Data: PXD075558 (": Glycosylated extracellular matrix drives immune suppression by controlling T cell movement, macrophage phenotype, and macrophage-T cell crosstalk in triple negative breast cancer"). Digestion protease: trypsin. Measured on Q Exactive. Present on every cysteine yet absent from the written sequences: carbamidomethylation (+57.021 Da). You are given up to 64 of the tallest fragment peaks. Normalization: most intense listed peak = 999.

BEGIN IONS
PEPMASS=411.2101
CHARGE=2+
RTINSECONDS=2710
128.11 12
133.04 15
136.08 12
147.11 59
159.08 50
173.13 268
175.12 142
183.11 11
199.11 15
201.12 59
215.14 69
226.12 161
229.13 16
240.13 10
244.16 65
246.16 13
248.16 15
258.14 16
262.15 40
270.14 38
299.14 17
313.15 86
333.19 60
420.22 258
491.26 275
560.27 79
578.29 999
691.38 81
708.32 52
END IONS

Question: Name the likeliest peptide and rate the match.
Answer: KEGSSASR [0.98]

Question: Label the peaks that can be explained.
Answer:
y1 175.12
y2 262.15
y3 333.19
y4 420.22
b2 258.14
b2-H2O 240.13